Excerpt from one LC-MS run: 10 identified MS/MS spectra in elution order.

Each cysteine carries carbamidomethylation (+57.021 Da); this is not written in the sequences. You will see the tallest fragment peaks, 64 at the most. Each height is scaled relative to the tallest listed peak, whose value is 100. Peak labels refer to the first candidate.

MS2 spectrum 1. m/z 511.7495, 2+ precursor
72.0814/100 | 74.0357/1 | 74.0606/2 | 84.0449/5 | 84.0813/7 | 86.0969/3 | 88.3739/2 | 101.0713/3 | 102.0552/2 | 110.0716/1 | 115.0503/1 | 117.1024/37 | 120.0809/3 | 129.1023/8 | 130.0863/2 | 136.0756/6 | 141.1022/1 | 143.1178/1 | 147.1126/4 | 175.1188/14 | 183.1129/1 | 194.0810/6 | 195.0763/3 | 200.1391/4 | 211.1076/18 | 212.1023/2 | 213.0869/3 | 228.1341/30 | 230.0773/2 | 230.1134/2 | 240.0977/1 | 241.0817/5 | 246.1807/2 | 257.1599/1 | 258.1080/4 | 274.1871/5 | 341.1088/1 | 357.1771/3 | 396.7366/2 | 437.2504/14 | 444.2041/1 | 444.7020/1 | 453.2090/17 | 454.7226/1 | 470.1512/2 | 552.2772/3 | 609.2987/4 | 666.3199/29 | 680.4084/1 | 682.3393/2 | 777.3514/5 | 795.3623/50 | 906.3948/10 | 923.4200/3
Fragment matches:
175.1188  y1+ +R
274.1871  y2+ +V
437.2504  y3+ +Y
552.2772  y4+ +D
609.2987  y5+ +G
666.3199  y6+ +G
795.3623  y7+ +E
923.4200  y8+ +Q
228.1341  b2+ +VQ
357.1771  b3+ +E
257.1599  y2-NH3+
777.3514  y7-H2O+
906.3948  y8-NH3+
211.1076  b2-NH3+
453.2090  b5-H2O+
200.1391  a2+
115.0503  int(GG)
230.0773  int(GGD)
230.1134  int(QE-CO)
240.0977  int(QE-H2O)
258.1080  int(QE)
72.0814  immonium V
84.0449  immonium E-H2O
101.0713  immonium Q
102.0552  immonium E
136.0756  immonium Y
Putative peptide: VQEGGDYVR
Conf.: firm
Calculated monoisotopic mass: 1021.4829 Da | Mass error: +1.5 ppm | Observed mass: 1021.484 Da

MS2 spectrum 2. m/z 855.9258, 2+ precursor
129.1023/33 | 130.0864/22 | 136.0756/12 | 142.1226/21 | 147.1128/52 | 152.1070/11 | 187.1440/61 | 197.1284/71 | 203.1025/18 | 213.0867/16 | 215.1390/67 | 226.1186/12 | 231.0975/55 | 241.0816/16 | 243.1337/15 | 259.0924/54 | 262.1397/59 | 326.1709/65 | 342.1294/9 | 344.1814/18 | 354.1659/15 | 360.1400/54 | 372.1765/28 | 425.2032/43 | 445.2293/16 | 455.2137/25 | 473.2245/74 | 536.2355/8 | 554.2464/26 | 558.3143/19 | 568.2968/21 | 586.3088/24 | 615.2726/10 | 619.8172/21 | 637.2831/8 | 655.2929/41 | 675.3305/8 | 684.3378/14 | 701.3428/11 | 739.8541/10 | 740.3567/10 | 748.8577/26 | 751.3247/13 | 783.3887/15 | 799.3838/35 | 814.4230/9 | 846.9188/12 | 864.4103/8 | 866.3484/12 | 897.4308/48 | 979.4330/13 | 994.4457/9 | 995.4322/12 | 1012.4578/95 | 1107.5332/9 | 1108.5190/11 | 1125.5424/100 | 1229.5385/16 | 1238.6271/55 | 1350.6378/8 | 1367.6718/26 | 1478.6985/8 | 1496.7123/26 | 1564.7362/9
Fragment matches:
147.1128  y1+ +K
262.1397  y2+ +D
425.2032  y3+ +Y
554.2464  y4+ +E
655.2929  y5+ +T
783.3887  y6+ +K
897.4308  y7+ +N
1012.4578  y8+ +D
1125.5424  y9+ +L
1238.6271  y10+ +L
619.8172  y10++
1367.6718  y11+ +E
684.3378  y11++
1496.7123  y12+ +E
748.8577  y12++
799.3838  y13++ +T
215.1390  b2+ +LT
344.1814  b3+ +E
473.2245  b4+ +E
586.3088  b5+ +L
814.4230  b7+ +LD
1564.7362  b13+
129.1023  y1-H2O+
130.0864  y1-NH3+
536.2355  y4-H2O+
637.2831  y5-H2O+
994.4457  y8-H2O+
995.4322  y8-NH3+
1107.5332  y9-H2O+
1108.5190  y9-NH3+
1350.6378  y11-NH3+
675.3305  y11-H2O++
1478.6985  y12-H2O+
739.8541  y12-H2O++
197.1284  b2-H2O+
326.1709  b3-H2O+
455.2137  b4-H2O+
568.2968  b5-H2O+
187.1440  a2+
445.2293  a4+
558.3143  a5+
846.9188  precursor-H2O++
203.1025  int(TE-CO)
213.0867  int(TE-H2O)
231.0975  int(TE)
241.0816  int(EE-H2O)
243.1337  int(EL)
259.0924  int(EE)
342.1294  int(TEE-H2O)
354.1659  int(EEL-H2O)
360.1400  int(TEE)
372.1765  int(EEL)
136.0756  immonium Y
740.3567  y12-H2O++ 13C
Putative peptide: LTEELLDNKTEYDK
Conf.: firm
Calculated monoisotopic mass: 1709.8360 Da | Mass error: +0.6 ppm | Observed mass: 1709.837 Da

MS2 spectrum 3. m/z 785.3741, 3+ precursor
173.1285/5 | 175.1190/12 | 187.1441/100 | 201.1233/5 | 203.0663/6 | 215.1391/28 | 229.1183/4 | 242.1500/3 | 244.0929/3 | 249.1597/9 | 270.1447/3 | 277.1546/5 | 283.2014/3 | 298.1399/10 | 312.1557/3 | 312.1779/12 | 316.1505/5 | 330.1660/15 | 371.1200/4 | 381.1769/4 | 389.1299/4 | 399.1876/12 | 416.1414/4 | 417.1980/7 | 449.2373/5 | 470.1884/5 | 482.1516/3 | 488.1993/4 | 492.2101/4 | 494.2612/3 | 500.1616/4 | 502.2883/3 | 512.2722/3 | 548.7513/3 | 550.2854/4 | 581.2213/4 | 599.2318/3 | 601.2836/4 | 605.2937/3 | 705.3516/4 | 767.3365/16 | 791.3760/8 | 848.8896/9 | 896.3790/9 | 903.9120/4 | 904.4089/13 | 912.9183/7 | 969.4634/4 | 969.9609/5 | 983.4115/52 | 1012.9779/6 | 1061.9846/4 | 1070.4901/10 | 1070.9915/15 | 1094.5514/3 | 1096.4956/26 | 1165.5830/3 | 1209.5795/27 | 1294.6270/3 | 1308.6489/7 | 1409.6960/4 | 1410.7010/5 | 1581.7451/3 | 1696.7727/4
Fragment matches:
175.1190  y1+ +R
312.1779  y2+ +H
449.2373  y3+ +H
550.2854  y4+ +T
767.3365  y6+ +GC
896.3790  y7+ +E
983.4115  y8+ +S
492.2101  y8++
1096.4956  y9+ +I
548.7513  y9++
1209.5795  y10+ +L
605.2937  y10++
1308.6489  y11+ +V
1409.6960  y12+ +T
705.3516  y12++
1581.7451  y14+ +GD
791.3760  y14++
1696.7727  y15+ +D
848.8896  y15++
912.9183  y16++ +Q
969.4634  y17++ +L
1012.9779  y18++ +S
1070.4901  y19++ +D
215.1391  b2+ +TL
330.1660  b3+ +D
417.1980  b4+ +S
903.9120  y16-H2O++
904.4089  y16-NH3++
1061.9846  y19-NH3++
312.1557  b3-H2O+
399.1876  b4-H2O+
512.2722  b5-H2O+
187.1441  a2+
173.1285  int(SL-CO)
201.1233  int(SL)
203.0663  int(DS)
229.1183  int(LD)
242.1500  int(LQ)
244.0929  int(QD)
298.1399  int(LDS-H2O)
316.1505  int(LDS)
389.1299  int(DGDT)
416.1414  int(QDGD)
969.9609  y17++ 13C
1070.9915  y19++ 13C
1410.7010  y12+ 13C
Putative peptide: TLDSLQDGDTVLISEGCTHHR
Conf.: firm
Calculated monoisotopic mass: 2353.0968 Da | Mass error: +1.5 ppm | Observed mass: 2353.100 Da

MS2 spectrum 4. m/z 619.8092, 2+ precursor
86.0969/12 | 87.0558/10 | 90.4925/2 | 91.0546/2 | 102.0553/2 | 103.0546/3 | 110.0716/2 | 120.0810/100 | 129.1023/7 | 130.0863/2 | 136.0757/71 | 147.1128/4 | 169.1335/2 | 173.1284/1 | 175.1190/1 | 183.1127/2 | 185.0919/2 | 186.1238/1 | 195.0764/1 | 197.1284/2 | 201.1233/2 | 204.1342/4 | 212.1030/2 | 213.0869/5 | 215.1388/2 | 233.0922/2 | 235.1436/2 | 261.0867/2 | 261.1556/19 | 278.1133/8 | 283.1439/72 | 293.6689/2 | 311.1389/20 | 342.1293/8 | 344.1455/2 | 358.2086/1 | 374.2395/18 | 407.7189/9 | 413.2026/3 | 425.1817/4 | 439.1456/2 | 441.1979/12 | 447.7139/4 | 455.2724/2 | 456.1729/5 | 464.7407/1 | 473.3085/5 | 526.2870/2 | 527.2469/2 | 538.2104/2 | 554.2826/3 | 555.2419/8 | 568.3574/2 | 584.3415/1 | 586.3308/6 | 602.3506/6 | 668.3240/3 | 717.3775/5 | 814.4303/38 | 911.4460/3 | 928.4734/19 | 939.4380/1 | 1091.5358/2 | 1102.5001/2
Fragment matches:
147.1128  y1+ +K
204.1342  y2+ +G
261.1556  y3+ +G
374.2395  y4+ +I
473.3085  y5+ +V
602.3506  y6+ +E
717.3775  y7+ +D
814.4303  y8+ +P
407.7189  y8++
928.4734  y9+ +N
464.7407  y9++
1091.5358  y10+ +Y
311.1389  b2+ +FY
425.1817  b3+ +N
129.1023  y1-H2O+
130.0863  y1-NH3+
186.1238  y2-H2O+
584.3415  y6-H2O+
911.4460  y9-NH3+
283.1439  a2+
185.0919  int(PD-CO)
212.1030  int(NP)
213.0869  int(PD)
278.1133  int(YN)
342.1293  int(PDE)
344.1455  int(DEV)
441.1979  int(PDEV)
456.1729  int(NPDE)
554.2826  int(PDEVI)
86.0969  immonium L/I
87.0558  immonium N
102.0553  immonium E
120.0810  immonium F
136.0757  immonium Y
Putative peptide: FYNPDEVIGGK
Conf.: firm
Calculated monoisotopic mass: 1237.5979 Da | Mass error: +4.8 ppm | Observed mass: 1237.604 Da

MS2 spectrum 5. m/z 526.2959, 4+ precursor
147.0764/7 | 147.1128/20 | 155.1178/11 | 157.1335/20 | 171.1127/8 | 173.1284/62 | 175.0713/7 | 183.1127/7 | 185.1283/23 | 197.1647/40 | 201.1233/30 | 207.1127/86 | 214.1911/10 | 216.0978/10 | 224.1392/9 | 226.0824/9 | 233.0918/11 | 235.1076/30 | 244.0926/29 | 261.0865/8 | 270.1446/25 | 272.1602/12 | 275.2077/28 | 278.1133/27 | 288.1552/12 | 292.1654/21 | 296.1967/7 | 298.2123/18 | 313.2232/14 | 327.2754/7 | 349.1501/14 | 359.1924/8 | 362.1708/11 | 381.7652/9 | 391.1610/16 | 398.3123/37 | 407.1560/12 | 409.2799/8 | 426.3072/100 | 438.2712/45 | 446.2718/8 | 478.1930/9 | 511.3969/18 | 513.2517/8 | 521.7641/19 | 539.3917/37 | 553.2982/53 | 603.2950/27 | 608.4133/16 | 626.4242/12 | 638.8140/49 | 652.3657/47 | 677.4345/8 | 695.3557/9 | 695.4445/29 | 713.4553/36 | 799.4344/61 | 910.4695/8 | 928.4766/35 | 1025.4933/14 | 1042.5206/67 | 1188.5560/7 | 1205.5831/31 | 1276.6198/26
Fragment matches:
147.1128  y1+ +K
275.2077  y2+ +K
438.2712  y3+ +Y
553.2982  y4+ +D
652.3657  y5+ +V
799.4344  y6+ +F
928.4766  y7+ +E
1042.5206  y8+ +N
521.7641  y8++
1205.5831  y9+ +Y
603.2950  y9++
1276.6198  y10+ +A
638.8140  y10++
695.3557  y11++ +I
313.2232  b3+ +KIA
426.3072  b4+ +I
539.3917  b5+ +L
626.4242  b6+ +S
713.4553  b7+ +S
910.4695  y7-H2O+
1025.4933  y8-NH3+
513.2517  y8-NH3++
1188.5560  y9-NH3+
296.1967  b3-NH3+
409.2799  b4-NH3+
608.4133  b6-H2O+
695.4445  b7-H2O+
214.1911  a2+
398.3123  a4+
511.3969  a5+
147.0764  int(SS-CO)
157.1335  int(IA-CO)
173.1284  int(LS-CO)
175.0713  int(SS)
183.1127  int(LS-H2O)
185.1283  int(IA)
201.1233  int(LS)
207.1127  int(AY-CO)
216.0978  int(NE-CO)
226.0824  int(NE-H2O)
235.1076  int(AY)
244.0926  int(NE)
270.1446  int(LSS-H2O)
272.1602  int(SIA)
278.1133  int(YN)
288.1552  int(LSS)
292.1654  int(YK)
298.2123  int(IAI)
349.1501  int(AYN)
359.1924  int(SSIA)
362.1708  int(FVD)
391.1610  int(NEF)
407.1560  int(YNE)
478.1930  int(AYNE)
Putative peptide: KIAILSSIAYNEFVDYKK
Conf.: firm
Calculated monoisotopic mass: 2101.1459 Da | Mass error: +4.1 ppm | Observed mass: 2101.154 Da

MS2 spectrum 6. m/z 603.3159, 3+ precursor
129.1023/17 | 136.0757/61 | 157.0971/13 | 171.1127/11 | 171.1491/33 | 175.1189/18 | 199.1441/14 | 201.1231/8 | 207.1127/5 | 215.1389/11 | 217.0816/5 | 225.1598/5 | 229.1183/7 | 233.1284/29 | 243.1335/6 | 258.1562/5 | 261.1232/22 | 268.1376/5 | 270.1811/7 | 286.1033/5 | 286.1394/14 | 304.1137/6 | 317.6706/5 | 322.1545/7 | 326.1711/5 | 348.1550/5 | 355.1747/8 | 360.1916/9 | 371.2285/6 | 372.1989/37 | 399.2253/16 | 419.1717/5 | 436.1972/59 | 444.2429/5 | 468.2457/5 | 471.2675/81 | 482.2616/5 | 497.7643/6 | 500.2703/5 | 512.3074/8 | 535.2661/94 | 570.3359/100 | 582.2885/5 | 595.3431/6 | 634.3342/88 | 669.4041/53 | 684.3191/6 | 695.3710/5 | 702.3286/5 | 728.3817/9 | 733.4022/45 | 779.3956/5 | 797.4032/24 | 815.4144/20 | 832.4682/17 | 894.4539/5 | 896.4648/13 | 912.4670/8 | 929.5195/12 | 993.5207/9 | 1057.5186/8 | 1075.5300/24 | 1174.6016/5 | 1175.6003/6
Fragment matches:
175.1189  y1+ +R
322.1545  y2+ +M(ox)
436.1972  y3+ +N
535.2661  y4+ +V
268.1376  y4++
634.3342  y5+ +V
317.6706  y5++
733.4022  y6+ +V
896.4648  y7+ +Y
993.5207  y8+ +P
171.1127  b2+ +IG
270.1811  b3+ +V
399.2253  b4+ +E
512.3074  b5+ +L
728.3817  b7+ +TD
815.4144  b8+ +S
912.4670  b9+ +P
1075.5300  b10+ +Y
1174.6016  b11+ +V
258.1562  y2-CH4SO+
372.1989  y3-CH4SO+
419.1717  y3-NH3+
471.2675  y4-CH4SO+
570.3359  y5-CH4SO+
669.4041  y6-CH4SO+
832.4682  y7-CH4SO+
929.5195  y8-CH4SO+
595.3431  b6-H2O+
797.4032  b8-H2O+
894.4539  b9-H2O+
1057.5186  b10-H2O+
371.2285  a4+
129.1023  int(GV-CO)
157.0971  int(GV)
171.1491  int(VV-CO)
199.1441  int(VV)
201.1231  int(VE-CO)
215.1389  int(LT)
217.0816  int(TD)
229.1183  int(VE)
233.1284  int(PY-CO)
243.1335  int(EL)
261.1232  int(PY)
286.1033  int(TDS-H2O)
286.1394  int(GVE)
304.1137  int(TDS)
348.1550  int(SPY)
360.1916  int(PYV)
136.0757  immonium Y
1175.6003  b11+ 13C
Putative peptide: IGVELTDSPYVVVNM(ox)R
Conf.: firm
Calculated monoisotopic mass: 1806.9186 Da | Mass error: +4.0 ppm | Observed mass: 1806.926 Da

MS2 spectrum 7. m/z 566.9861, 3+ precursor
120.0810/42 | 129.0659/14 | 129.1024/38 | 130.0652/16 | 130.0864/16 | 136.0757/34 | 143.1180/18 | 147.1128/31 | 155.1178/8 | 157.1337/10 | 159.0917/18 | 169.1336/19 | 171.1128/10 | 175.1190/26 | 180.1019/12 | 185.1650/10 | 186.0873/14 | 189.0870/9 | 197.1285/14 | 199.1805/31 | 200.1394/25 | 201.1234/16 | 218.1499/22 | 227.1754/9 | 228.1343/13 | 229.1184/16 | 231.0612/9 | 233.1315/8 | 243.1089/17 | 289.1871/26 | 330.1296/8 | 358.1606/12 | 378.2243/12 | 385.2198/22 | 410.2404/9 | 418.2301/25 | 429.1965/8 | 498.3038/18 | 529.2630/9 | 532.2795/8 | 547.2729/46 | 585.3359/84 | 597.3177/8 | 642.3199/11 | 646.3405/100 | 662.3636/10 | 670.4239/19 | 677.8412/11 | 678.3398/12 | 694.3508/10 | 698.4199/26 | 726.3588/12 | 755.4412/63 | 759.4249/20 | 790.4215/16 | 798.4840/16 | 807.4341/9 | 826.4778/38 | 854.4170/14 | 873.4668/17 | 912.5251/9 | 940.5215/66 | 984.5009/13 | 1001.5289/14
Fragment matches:
147.1128  y1+ +K
218.1499  y2+ +A
289.1871  y3+ +A
418.2301  y4+ +E
547.2729  y5+ +E
646.3405  y6+ +V
759.4249  y7+ +I
873.4668  y8+ +N
1001.5289  y10+ +GA
385.2198  b3+ +RLD
498.3038  b4+ +L
585.3359  b5+ +S
698.4199  b6+ +I
755.4412  b7+ +G
378.2243  b7++
826.4778  b8+ +A
940.5215  b9+ +N
129.1024  y1-H2O+
130.0864  y1-NH3+
200.1394  y2-H2O+
201.1234  y2-NH3+
529.2630  y5-H2O+
984.5009  y10-NH3+
670.4239  a6+
798.4840  a8+
912.5251  a9+
129.0659  int(GA)
143.1180  int(IG-CO)
171.1128  int(IG)
186.0873  int(AN)
228.1343  int(NI)
229.1184  int(LD)
243.1089  int(GAN)
330.1296  int(EEA)
358.1606  int(VEE)
429.1965  int(VEEA)
Putative peptide: RLDLSIGANIVEEAAK
Conf.: firm
Calculated monoisotopic mass: 1697.9312 Da | Mass error: +3.1 ppm | Observed mass: 1697.936 Da

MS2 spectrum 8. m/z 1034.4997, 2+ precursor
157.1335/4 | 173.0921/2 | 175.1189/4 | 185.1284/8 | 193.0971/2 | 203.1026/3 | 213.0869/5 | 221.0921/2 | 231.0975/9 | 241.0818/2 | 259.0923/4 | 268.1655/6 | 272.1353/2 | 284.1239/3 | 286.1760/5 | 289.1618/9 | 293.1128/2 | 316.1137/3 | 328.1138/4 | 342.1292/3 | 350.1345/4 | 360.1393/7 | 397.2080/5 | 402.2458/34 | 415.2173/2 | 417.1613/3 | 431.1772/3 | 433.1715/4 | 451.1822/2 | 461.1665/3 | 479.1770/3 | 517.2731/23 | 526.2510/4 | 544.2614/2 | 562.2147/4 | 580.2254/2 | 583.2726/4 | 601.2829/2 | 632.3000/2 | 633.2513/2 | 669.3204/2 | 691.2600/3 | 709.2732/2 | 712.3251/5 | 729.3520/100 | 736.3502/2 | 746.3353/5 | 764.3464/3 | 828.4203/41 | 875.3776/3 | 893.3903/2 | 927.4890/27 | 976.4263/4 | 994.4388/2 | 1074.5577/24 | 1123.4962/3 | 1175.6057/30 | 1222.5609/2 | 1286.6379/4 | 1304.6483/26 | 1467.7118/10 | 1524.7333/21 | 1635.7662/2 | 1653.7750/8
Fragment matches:
175.1189  y1+ +R
289.1618  y3+ +GG
402.2458  y4+ +I
517.2731  y5+ +D
632.3000  y6+ +D
729.3520  y7+ +P
828.4203  y8+ +V
927.4890  y9+ +V
1074.5577  y10+ +F
1175.6057  y11+ +T
1304.6483  y12+ +E
1467.7118  y13+ +Y
1524.7333  y14+ +G
1653.7750  y15+ +E
185.1284  b2+ +LA
286.1760  b3+ +T
415.2173  b4+ +E
544.2614  b5+ +E
601.2829  b6+ +G
764.3464  b7+ +Y
893.3903  b8+ +E
994.4388  b9+ +T
272.1353  y3-NH3+
712.3251  y7-NH3+
1286.6379  y12-H2O+
1635.7662  y15-H2O+
268.1655  b3-H2O+
397.2080  b4-H2O+
526.2510  b5-H2O+
583.2726  b6-H2O+
746.3353  b7-H2O+
875.3776  b8-H2O+
976.4263  b9-H2O+
1123.4962  b10-H2O+
1222.5609  b11-H2O+
157.1335  a2+
736.3502  a7+
173.0921  int(AT)
193.0971  int(GY-CO)
203.1026  int(TE-CO)
213.0869  int(PD)
221.0921  int(GY)
231.0975  int(TE)
241.0818  int(EE-H2O)
259.0923  int(EE)
293.1128  int(YE)
316.1137  int(EEG)
328.1138  int(PDD)
342.1292  int(TEE-H2O)
350.1345  int(EGY)
360.1393  int(TEE)
417.1613  int(TEEG)
431.1772  int(ATEE)
451.1822  int(GYET)
479.1770  int(EEGY)
Putative peptide: LATEEGYETFVVPDDIGGR
Conf.: firm
Calculated monoisotopic mass: 2066.9797 Da | Mass error: +2.5 ppm | Observed mass: 2066.985 Da

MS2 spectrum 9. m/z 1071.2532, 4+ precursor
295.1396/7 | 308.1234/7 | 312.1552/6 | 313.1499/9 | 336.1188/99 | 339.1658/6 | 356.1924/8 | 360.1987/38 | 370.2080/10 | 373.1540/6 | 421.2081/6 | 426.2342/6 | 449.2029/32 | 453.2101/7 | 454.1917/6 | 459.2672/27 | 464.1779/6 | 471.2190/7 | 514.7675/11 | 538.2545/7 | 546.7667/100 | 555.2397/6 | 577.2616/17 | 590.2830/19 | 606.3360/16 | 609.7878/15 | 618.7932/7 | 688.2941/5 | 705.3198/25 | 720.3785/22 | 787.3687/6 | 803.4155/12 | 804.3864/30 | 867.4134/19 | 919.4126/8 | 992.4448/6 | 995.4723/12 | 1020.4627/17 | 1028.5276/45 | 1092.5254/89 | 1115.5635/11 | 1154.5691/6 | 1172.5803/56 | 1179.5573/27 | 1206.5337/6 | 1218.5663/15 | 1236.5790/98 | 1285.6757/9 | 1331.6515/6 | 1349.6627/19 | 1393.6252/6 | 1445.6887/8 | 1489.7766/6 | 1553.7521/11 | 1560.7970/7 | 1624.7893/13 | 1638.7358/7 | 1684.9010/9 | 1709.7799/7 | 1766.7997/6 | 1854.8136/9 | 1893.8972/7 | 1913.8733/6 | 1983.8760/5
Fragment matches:
360.1987  y3+ +NAR
459.2672  y4+ +V
606.3360  y5+ +F
720.3785  y6+ +N
867.4134  y7+ +M(ox)
995.4723  y8+ +Q
1092.5254  y9+ +P
546.7667  y9++
1179.5573  y10+ +S
590.2830  y10++
1236.5790  y11+ +G
618.7932  y11++
1349.6627  y12+ +I
1553.7521  y14+ +GF
1624.7893  y15+ +A
336.1188  b3+ +DGY
449.2029  b4+ +I
577.2616  b5+ +Q
705.3198  b6+ +Q
804.3864  b7+ +V
919.4126  b8+ +D
1020.4627  b9+ +T
1218.5663  b11+ +PT
1445.6887  b13+ +NL
1893.8972  b16+ +YER
1206.5337  b20++
1393.6252  b24++
803.4155  y7-CH4SO+
1028.5276  y9-CH4SO+
514.7675  y9-CH4SO++
538.2545  y9-NH3++
1115.5635  y10-CH4SO+
1172.5803  y11-CH4SO+
609.7878  y11-H2O++
1331.6515  y12-H2O+
1560.7970  y15-CH4SO+
688.2941  b6-NH3+
787.3687  b7-NH3+
308.1234  a3+
421.2081  a4+
295.1396  int(PTN-H2O)
313.1499  int(PTN)
356.1924  int(QQV)
370.2080  int(IQQ)
373.1540  int(PQM(ox))
426.2342  int(PTNL)
471.2190  int(QQVD)
Putative peptide: DGYIQQVDTPTNLYERPCNM(ox)FVAGFIGSPQM(ox)NFVNAR
Conf.: firm
Calculated monoisotopic mass: 4280.9718 Da | Mass error: +2.8 ppm | Observed mass: 4280.984 Da

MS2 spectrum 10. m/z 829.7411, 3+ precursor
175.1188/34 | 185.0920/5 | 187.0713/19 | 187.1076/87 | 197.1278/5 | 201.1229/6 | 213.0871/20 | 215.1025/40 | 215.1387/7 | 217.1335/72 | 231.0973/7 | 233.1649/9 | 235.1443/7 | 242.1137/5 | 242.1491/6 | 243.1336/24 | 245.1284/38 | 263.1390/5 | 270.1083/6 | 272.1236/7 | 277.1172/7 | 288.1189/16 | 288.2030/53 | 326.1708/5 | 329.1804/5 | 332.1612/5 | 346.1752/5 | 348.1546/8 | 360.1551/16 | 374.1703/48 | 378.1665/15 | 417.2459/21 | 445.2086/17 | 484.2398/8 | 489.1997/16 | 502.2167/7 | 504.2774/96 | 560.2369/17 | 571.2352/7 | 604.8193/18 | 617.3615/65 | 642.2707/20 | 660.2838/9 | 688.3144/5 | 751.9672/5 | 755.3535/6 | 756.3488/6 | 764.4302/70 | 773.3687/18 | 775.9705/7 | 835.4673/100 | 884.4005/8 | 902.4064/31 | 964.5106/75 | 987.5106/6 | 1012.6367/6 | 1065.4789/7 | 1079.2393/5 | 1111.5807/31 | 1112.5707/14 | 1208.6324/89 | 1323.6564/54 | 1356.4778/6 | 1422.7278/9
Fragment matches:
175.1188  y1+ +R
288.2030  y2+ +I
417.2459  y3+ +E
504.2774  y4+ +S
617.3615  y5+ +L
764.4302  y6+ +F
835.4673  y7+ +A
964.5106  y8+ +E
1111.5807  y9+ +F
1208.6324  y10+ +P
604.8193  y10++
1323.6564  y11+ +D
1422.7278  y12+ +V
215.1025  b2+ +DV
272.1236  b3+ +G
502.2167  b5+ +ET
660.2838  b7+ +SA
773.3687  b8+ +L
902.4064  b9+ +E
1065.4789  b10+ +Y
571.2352  b6-H2O+
642.2707  b7-H2O+
755.3535  b8-H2O+
884.4005  b9-H2O+
187.1076  a2+
185.0920  int(DP-CO)
187.0713  int(GE)
201.1229  int(LS)
213.0871  int(DP)
215.1387  int(LE-CO)
217.1335  int(PF-CO)
231.0973  int(ET)
235.1443  int(YV-CO)
243.1336  int(LE)
245.1284  int(PF)
263.1390  int(YV)
270.1083  int(GET-H2O)
277.1172  int(FE)
288.1189  int(GET)
348.1546  int(FEA)
360.1551  int(DPF)
374.1703  int(PFE)
378.1665  int(YVD)
445.2086  int(PFEA)
489.1997  int(DPFE)
Putative peptide: DVGETSALEYVDPFEAFLSEIR
Conf.: firm
Calculated monoisotopic mass: 2486.1853 Da | Mass error: +6.5 ppm | Observed mass: 2486.201 Da

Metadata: Sample conditions: organism: SEM1b microbial consortium (Ruminiclostridium thermocellum, Coprothermobacter proteolyticus, Methanothermobacter thermautotrophicus and others); material: cells from culture; medium: spruce cellulose medium; time: 23 h. The proteins had been digested by trypsin. Note that the data were acquired on Q Exactive with HCD fragmentation.